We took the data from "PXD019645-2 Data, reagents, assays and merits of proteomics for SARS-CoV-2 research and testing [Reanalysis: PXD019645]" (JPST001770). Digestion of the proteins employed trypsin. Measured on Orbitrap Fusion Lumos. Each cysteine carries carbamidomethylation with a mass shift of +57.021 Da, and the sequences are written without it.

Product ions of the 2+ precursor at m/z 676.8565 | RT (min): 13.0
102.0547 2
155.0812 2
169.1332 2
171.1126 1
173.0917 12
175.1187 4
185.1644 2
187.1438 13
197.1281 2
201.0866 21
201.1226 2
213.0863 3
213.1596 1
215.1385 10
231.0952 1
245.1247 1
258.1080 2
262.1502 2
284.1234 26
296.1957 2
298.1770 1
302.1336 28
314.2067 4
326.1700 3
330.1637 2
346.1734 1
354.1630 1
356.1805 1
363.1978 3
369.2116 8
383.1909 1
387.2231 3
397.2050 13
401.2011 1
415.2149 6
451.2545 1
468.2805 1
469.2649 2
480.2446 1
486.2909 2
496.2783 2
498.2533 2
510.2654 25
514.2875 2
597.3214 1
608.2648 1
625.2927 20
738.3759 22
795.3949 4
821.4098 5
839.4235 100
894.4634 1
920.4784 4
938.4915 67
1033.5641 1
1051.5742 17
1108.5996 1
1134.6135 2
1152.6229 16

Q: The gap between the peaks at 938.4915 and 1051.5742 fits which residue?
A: Difference 113.0827, in line with leucine or isoleucine (L/I) (residue mass 113.0841).

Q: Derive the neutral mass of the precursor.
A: Applying (m/z − 1.00728) × 2 yields 1351.698 Da.

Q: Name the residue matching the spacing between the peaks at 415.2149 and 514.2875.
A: That is a gap of 99.0726, so it matches valine (V) (residue mass 99.0684).

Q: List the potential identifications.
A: AETLVTLDFTSR [99%]

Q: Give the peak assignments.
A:
m/z 175.1187: y1 +R
m/z 262.1502: y2 +S
m/z 363.1978: y3 +T
m/z 510.2654: y4 +F
m/z 625.2927: y5 +D
m/z 738.3759: y6 +L
m/z 839.4235: y7 +T
m/z 938.4915: y8 +V
m/z 1051.5742: y9 +L
m/z 1152.6229: y10 +T
m/z 201.0866: b2 +AE
m/z 302.1336: b3 +T
m/z 415.2149: b4 +L
m/z 514.2875: b5 +V
m/z 245.1247: y2-17
m/z 346.1734: y3-17
m/z 608.2648: y5-17
m/z 821.4098: y7-18
m/z 920.4784: y8-18
m/z 1033.5641: y9-18
m/z 1134.6135: y10-18
m/z 284.1234: b3-18
m/z 397.2050: b4-18
m/z 496.2783: b5-18
m/z 597.3214: b6-18
m/z 173.0917: a2
m/z 387.2231: a4
m/z 486.2909: a5
m/z 185.1644: int LV-28
m/z 187.1438: int TL-28
m/z 197.1281: int TL-18
m/z 201.1226: int VT
m/z 213.0863: int ET-18
m/z 213.1596: int LV
m/z 215.1385: int TL
m/z 231.0952: int ET
m/z 296.1957: int TLV-18
m/z 314.2067: int TLV
m/z 330.1637: int TLD
m/z 102.0547: immonium E

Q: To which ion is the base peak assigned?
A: Peak at m/z 839.4235, assigned y7: the last 7 residues (TLDFTSR), charge 1+.

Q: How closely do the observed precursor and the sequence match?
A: Compared with the calculated m/z (676.8564), the error amounts to +0.1 ppm.

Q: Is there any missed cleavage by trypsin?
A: No, none.

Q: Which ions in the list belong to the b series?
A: b2, b3, b4 and b5.